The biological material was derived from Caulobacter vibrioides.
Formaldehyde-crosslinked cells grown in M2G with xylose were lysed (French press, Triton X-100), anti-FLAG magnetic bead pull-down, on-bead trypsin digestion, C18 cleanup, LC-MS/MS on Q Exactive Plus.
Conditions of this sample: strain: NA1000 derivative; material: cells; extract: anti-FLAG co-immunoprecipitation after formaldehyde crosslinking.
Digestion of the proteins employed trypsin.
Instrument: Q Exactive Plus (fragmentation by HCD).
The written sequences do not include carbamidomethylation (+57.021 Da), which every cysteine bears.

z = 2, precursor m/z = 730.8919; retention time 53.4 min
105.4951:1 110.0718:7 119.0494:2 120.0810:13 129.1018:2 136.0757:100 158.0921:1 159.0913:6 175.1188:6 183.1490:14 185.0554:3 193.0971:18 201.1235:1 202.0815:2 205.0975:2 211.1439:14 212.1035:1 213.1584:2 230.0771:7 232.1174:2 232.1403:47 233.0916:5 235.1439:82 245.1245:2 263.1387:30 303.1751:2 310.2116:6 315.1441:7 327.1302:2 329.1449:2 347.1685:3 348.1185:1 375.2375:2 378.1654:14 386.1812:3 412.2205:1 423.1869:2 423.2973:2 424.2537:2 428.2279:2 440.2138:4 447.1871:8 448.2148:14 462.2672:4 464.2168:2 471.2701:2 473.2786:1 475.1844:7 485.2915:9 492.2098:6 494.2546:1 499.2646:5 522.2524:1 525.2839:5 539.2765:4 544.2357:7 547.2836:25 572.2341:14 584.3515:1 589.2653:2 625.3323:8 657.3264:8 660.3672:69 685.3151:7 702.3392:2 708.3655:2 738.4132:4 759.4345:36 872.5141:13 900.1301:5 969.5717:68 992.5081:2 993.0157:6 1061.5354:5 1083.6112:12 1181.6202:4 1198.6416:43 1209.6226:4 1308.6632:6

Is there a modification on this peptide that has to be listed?
Modifications to report: none.

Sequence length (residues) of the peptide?
13 amino acid residues.

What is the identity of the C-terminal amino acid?
R = arginine.

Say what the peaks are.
{"y1+ +R": 175.1188, "y2+ +G": 232.1403, "y3+ +D": 347.1685, "y4+ +T": 448.2148, "y5+ +V": 547.2836, "y6+ +I": 660.3672, "y7+ +V": 759.4345, "y8+ +L": 872.5141, "y9+ +P": 969.5717, "y9++": 485.2915, "y10+ +N": 1083.6112, "y11+ +D": 1198.6416, "b2+ +YV": 263.1387, "b3+ +D": 378.1654, "b4+ +N": 492.2098, "b5+ +P": 589.2653, "b6+ +L": 702.3392, "y1-NH3+": 158.0921, "y11-NH3+": 1181.6202, "b4-NH3+": 475.1844, "b5-NH3+": 572.2341, "b6-NH3+": 685.3151, "a2+": 235.1439, "a4+": 464.2168, "internal PL-CO": 183.1490, "internal VT": 201.1235, "internal DN-CO": 202.0815, "internal PL": 211.1439, "internal NP": 212.1035, "internal LV": 213.1584, "internal DN": 230.0771, "internal PLV": 310.2116, "internal DNP": 327.1302, "internal VDN": 329.1449, "internal PLVI": 423.2973, "internal NPLV": 424.2537, "internal DNPL": 440.2138, "Imm-Y": 136.0757}

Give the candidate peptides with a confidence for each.
YVDNPLVIVTDGR
Chance of being right: 99%

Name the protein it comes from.
L-lysine/L-arginine carboxypeptidase (CCNA_02754, A0A0H3CAM5), residues 48 to 60.

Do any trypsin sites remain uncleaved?
None present.